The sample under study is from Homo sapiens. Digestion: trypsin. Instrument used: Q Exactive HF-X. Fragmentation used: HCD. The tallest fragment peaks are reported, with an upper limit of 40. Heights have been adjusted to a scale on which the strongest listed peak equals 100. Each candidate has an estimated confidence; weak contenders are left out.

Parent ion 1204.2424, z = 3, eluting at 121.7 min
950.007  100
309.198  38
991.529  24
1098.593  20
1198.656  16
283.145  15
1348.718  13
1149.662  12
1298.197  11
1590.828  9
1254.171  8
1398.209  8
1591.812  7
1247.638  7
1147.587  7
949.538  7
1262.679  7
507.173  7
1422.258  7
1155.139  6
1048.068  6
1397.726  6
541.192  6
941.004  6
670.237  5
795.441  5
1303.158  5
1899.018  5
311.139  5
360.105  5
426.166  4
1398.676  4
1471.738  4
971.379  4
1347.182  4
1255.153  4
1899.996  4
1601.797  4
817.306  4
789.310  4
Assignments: y16++ = 950.007; y2 = 309.198; y17-H3PO4++ = 991.529; y19-H3PO4++ = 1098.593; y21-H3PO4++ = 1198.656; a2 = 283.145; y24-H3PO4++ = 1348.718; y10 = 1149.662; y23-H3PO4++ = 1298.197; y21++ = 1247.638; y19++ = 1147.587; y8 = 949.538; y22-H3PO4++ = 1262.679; int(FDDE) = 507.173; y25-H3PO4++ = 1422.258; y20-H3PO4++ = 1155.139; y18-H3PO4++ = 1048.068; y24++ = 1397.726; b4 = 541.192; y16-H2O++ = 941.004; b5 = 670.237; y13++ = 795.441; y22-NH3++ = 1303.158; y16 = 1899.018; b2 = 311.139; int(DDE) = 360.105; b3 = 426.166; b8-H2O = 971.379; y23++ = 1347.182; y28-H3PO4++ = 1601.797; b6 = 817.306; a6 = 789.310
First choice: YFDDEFTAQSITIT[Phospho]PPDR[Label:13C(6)]YDSLGLLELDQR[Label:13C(6)] (near certain)
Modified residues: phosphorylation on T14, a heavy SILAC label on R18 and a heavy SILAC label on R30
Chemical formula: C145[13C]12H237N38O57P
Theoretical neutral mass: 3609.6955 Da
Explained intensity: 89%
Cleavages seen: 13 of 29
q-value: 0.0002